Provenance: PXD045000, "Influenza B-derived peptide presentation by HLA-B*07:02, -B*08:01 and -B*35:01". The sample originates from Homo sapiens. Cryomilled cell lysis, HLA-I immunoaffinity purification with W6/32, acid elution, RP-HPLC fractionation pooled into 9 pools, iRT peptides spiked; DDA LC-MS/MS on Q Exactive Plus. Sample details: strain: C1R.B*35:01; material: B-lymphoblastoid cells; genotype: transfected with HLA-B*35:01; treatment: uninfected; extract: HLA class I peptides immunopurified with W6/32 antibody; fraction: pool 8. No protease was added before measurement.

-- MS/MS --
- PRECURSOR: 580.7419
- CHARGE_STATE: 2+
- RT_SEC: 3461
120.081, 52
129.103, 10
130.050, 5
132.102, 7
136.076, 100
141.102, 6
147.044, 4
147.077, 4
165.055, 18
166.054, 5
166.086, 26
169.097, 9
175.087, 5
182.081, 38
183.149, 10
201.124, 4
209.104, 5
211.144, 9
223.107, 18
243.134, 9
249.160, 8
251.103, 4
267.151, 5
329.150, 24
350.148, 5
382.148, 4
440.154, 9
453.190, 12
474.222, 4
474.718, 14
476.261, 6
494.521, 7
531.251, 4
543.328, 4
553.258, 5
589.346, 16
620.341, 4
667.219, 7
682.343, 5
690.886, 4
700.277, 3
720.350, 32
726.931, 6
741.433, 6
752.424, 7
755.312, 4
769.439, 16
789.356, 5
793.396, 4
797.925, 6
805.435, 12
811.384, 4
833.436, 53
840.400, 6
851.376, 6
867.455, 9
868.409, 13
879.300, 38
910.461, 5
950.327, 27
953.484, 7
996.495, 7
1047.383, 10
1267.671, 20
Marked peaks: 182.081: y(1); 382.148: y(3); 950.327: y(8); 1047.383: y(9); 211.144: b(2); 183.149: a(2); 136.076: Imm-Y
Best hit: LPQCCHPCPY
Chance of being right: 90%
Molecular formula: C50H73N13O13S3 | Theoretical neutral mass: 1159.4613 Da | Mass error: +6.8 ppm | Share of listed intensity explained: 25% | Cleavages seen: 4 of 9 | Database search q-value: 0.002 | Protein: Protein dispatched homolog 1 (DISP1, Q96F81) | Organism: Homo sapiens | Residues whose order the peaks leave open: Q3-P7, C8-P9
Another precursor seems to contribute: M(ox)PHAPIGLYF [z=2] - 166.086: y(1); 329.150: y(2); 453.190: b(4); 720.350: b(7); 833.436: b(8); 996.495: b(9)